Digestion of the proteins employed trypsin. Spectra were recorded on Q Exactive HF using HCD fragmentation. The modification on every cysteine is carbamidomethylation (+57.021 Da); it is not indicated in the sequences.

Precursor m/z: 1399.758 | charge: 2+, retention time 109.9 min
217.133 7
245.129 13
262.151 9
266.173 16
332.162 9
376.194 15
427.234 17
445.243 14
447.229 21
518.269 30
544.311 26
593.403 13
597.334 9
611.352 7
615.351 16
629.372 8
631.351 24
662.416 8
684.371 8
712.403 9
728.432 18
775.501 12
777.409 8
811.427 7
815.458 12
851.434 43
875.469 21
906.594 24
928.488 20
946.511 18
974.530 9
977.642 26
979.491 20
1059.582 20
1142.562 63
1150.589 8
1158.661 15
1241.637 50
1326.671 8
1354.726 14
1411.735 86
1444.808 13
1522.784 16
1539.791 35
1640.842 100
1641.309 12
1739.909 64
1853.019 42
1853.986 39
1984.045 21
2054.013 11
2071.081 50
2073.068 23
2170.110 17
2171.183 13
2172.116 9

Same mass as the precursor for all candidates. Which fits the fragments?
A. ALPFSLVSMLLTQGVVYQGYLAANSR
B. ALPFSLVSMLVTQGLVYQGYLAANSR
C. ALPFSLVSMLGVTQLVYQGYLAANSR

B, that is, ALPFSLVSMLVTQGLVYQGYLAANSR. b and y ion matches: 19 for A, 25 for B and 21 for C.

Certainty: 0.99
Ion assignments: 262.151 (y2), 376.194 (y3), 447.229 (y4), 518.269 (y5), 631.351 (y6), 851.434 (y8), 979.491 (y9), 1142.562 (y10), 1241.637 (y11), 1354.726 (y12), 1411.735 (y13), 1539.791 (y14), 1640.842 (y15), 1739.909 (y16), 1853.019 (y17), 1984.045 (y18), 2071.081 (y19), 2170.110 (y20), 629.372 (b6), 728.432 (b7), 815.458 (b8), 946.511 (b9), 1059.582 (b10), 1158.661 (b11), 1444.808 (b14), 245.129 (y2-NH3), 1522.784 (y14-NH3), 2054.013 (y19-NH3), 611.352 (b6-H2O), 928.488 (b9-H2O), 332.162 (internal-PFS), 445.243 (internal-LPFS), 544.311 (internal-PFSLV)